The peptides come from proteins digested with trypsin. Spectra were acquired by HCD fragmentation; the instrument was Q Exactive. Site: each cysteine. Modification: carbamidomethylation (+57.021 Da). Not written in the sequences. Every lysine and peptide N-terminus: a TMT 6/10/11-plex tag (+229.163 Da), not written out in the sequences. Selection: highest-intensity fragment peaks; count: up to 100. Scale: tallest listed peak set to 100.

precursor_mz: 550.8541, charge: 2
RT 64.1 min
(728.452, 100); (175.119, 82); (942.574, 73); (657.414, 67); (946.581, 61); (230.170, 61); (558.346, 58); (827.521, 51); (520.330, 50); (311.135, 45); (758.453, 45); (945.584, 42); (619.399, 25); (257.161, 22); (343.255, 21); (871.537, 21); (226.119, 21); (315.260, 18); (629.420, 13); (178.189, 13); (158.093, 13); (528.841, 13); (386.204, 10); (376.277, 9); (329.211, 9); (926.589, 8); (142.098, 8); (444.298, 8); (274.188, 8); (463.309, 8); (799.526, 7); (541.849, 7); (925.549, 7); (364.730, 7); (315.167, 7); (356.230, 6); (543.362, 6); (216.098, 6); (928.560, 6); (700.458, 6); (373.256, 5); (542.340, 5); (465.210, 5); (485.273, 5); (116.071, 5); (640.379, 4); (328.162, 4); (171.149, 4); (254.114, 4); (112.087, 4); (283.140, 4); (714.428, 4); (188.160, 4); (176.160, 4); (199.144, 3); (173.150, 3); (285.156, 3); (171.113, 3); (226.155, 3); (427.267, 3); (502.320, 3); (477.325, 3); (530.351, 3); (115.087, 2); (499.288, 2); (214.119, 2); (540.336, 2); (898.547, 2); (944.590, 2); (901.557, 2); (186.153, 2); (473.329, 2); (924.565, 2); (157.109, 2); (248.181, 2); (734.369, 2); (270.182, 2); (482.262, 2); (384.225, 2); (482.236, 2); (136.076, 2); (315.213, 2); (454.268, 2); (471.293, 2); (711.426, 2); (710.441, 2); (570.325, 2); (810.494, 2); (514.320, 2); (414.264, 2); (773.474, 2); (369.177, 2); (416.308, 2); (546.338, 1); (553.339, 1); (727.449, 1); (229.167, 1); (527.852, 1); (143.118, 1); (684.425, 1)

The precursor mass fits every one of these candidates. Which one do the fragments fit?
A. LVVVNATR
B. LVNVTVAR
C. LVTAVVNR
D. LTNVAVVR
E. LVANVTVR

It is D, LTNVAVVR. Looking at matched b and y ions, we get 4 for A, 4 for B, 6 for C, 12 for D and 6 for E.

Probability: 99%
Fragment matches: 175.119: y1 +R, 274.188: y2 +V, 373.256: y3 +V, 543.362: y5 +VA, 758.453: y7 +TN, 343.255: b1 +L, 444.298: b2 +T, 558.346: b3 +N, 657.414: b4 +V, 728.452: b5 +A, 827.521: b6 +V, 926.589: b7 +V, 157.109: y1-H2O, 158.093: y1-NH3, 257.161: y2-NH3, 356.230: y3-NH3, 427.267: y4-NH3, 540.336: b3-H2O, 710.441: b5-H2O, 711.426: b5-NH3, 810.494: b6-NH3, 315.260: a1, 416.308: a2, 530.351: a3, 629.420: a4, 700.458: a5, 799.526: a6, 541.849: parent-H2O++, 542.340: parent-NH3++, 143.118: internal VA-CO, 171.113: internal VA, 171.149: internal VV-CO, 199.144: internal VV, 214.119: internal NV, 216.098: internal TN, 270.182: internal VAV, 285.156: internal NVA, 315.167: internal TNV, 384.225: internal NVAV, 386.204: internal TNVA, 112.087: imm. R-NH3, 230.170: tag ion